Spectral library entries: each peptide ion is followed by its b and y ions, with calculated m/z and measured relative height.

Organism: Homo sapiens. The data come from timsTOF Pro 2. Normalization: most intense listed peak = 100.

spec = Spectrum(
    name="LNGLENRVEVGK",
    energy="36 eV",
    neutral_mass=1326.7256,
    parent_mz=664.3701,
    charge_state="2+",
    peak_list=[(228.134, 28, "b2"), (687.415, 67, "y6"), (797.426, 50, "b7"), (801.458, 66, "y7"), (896.495, 33, "b8"), (930.500, 79, "y8"), (1025.537, 100, "b9"), (1043.584, 45, "y9"), (1100.606, 50, "y10"), (1124.606, 50, "b10"), (1181.627, 53, "b11"), (1214.649, 37, "y11")]
)

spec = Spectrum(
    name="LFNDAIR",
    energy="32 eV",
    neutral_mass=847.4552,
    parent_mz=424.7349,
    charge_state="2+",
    peak_list=[(288.203, 92, "y2"), (359.240, 88, "y3"), (474.267, 45, "y4"), (588.310, 82, "y5"), (735.378, 100, "y6")]
)

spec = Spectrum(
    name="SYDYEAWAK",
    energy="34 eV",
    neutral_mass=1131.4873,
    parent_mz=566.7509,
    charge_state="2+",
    peak_list=[(251.103, 100, "b2"), (366.130, 40, "b3"), (404.229, 35, "y3"), (475.266, 34, "y4"), (604.309, 28, "y5"), (767.372, 23, "y6"), (882.399, 61, "y7"), (915.352, 22, "b7")]
)